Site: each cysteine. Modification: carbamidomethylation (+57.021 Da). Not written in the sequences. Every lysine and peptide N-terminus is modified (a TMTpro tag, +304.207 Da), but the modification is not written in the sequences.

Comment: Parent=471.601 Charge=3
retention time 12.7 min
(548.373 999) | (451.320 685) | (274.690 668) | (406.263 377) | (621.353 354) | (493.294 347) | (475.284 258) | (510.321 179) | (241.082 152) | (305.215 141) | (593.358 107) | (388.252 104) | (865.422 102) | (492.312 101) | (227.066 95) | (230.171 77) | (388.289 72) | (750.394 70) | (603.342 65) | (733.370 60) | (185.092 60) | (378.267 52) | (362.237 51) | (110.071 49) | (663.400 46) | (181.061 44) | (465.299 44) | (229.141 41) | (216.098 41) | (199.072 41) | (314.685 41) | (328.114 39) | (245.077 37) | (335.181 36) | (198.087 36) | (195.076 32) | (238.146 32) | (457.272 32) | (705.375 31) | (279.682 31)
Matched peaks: 198.09 internal SQ-H2O | 216.10 internal SQ | 227.07 internal ED-H2O | 245.08 internal ED | 274.69 y2 2+ | 305.22 cleaved tag | 378.27 a1 | 406.26 b1 | 451.32 y1 | 465.30 a2 | 475.28 b2-H2O | 493.29 b2 | 548.37 y2 | 593.36 a3 | 603.34 b3-H2O | 621.35 b3 | 663.40 y3 | 733.37 b4-NH3 | 750.39 b4 | 865.42 b5
Peptide call: TSQEDPK [99%]
Calculated monoisotopic mass: 1411.7804 Da | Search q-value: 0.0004 | Species: Homo sapiens | Measured neutral mass: 1411.781 Da

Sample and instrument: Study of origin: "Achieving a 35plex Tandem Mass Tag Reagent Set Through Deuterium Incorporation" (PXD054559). The sample originates from Homo sapiens. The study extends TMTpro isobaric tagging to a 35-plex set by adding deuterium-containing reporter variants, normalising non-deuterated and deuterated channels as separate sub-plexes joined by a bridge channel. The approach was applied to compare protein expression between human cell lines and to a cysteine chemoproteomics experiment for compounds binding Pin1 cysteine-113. Sample conditions: material: cells. Enzyme used for proteolysis: trypsin. Note that fragmentation was by HCD.